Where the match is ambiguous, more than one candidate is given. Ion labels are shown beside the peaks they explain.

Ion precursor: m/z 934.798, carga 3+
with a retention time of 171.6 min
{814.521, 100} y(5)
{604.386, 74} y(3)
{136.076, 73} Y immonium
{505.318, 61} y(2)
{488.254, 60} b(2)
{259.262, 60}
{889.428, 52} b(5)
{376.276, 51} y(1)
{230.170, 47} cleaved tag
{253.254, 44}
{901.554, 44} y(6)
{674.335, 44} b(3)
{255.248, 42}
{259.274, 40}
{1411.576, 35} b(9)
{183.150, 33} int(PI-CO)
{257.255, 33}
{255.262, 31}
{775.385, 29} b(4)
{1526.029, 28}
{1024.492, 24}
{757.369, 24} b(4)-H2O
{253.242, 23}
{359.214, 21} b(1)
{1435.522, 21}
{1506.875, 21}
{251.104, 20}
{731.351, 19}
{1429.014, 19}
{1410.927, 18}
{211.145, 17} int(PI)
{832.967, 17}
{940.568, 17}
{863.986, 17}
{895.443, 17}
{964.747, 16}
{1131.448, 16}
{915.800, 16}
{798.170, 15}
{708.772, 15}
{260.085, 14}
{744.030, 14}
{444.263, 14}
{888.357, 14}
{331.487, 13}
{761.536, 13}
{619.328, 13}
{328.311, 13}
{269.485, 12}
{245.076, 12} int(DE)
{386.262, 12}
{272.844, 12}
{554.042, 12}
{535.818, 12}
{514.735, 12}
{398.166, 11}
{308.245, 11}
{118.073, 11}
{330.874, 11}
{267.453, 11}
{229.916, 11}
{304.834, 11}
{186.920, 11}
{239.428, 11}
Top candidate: (+229.16)-EEWTNYDEDVDYLSPIVEK(+229.16)
How sure: 99%
Modified residues: a TMT 6/10/11-plex tag on the N-terminus and a TMT 6/10/11-plex tag on K19
Molecular formula: C121[13C]8H190N24[15N]2O43
Source protein: Cytochrome b-c1 complex subunit 7 (MGAL_10B088253, A0A8B6FTK6)
Protein positions: 125-143
Protein's organism: Mytilus galloprovincialis
Measured neutral mass: 2801.372 Da
Order not shown by the fragments: Y6-D9, V10-L13, P15-I16

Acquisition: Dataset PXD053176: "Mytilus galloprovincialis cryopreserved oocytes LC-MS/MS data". Derived from Mytilus galloprovincialis. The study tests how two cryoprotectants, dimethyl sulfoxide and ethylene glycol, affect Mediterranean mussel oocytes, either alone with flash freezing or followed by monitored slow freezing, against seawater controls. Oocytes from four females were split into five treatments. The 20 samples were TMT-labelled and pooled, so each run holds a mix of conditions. Sample details: material: oocytes; multiplexed conditions: seawater control, DMSO 1.5 M, ethylene glycol 1.5 M, each cryoprotectant with flash freezing or monitored slow freezing; fraction: 4. The peptides result from digestion with trypsin. Mass spectrometer: LTQ Orbitrap Elite.